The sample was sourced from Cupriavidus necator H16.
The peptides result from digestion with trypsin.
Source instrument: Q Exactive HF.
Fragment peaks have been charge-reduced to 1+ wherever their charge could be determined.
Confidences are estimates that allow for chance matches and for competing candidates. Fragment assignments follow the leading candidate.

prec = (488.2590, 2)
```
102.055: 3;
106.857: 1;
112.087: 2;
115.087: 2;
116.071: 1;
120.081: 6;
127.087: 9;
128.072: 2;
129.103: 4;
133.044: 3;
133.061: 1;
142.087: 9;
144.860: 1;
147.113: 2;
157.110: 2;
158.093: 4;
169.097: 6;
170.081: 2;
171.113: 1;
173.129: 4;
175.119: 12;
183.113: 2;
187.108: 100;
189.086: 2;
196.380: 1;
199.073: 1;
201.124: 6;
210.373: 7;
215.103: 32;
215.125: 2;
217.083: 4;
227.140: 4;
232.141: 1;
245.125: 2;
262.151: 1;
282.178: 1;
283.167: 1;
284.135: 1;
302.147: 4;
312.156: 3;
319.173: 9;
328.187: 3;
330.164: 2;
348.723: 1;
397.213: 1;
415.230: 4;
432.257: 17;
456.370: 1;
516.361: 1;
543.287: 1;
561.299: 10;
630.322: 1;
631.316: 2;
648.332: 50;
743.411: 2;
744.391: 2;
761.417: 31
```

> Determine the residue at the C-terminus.
Arginine, written R.

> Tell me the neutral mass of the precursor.
974.503 Da, obtained as 2 × (m/z − 1.00728).

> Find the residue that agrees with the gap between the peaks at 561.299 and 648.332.
That is a gap of 87.033, so it matches serine (S) (residue mass 87.032).

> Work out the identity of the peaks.
175.119 [y1]; 262.151 [y2]; 319.173 [y3]; 432.257 [y4]; 561.299 [y5]; 648.332 [y6]; 761.417 [y7]; 215.103 [b2]; 328.187 [b3]; 157.110 [y1-H2O]; 158.093 [y1-NH3]; 245.125 [y2-NH3]; 302.147 [y3-NH3]; 415.230 [y4-NH3]; 543.287 [y5-H2O]; 630.322 [y6-H2O]; 743.411 [y7-H2O]; 744.391 [y7-NH3]; 397.213 [b4-H2O]; 187.108 [a2]; 171.113 [int IG]; 173.129 [int IS-CO]; 183.113 [int IS-H2O]; 189.086 [int SE-CO]; 199.073 [int SE-H2O]; 201.124 [int IS]; 217.083 [int SE]; 312.156 [int ISE-H2O]; 330.164 [int ISE]; 102.055 [imm E]; 112.087 [imm R-NH3]

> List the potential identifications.
1. DVISEIGSR: high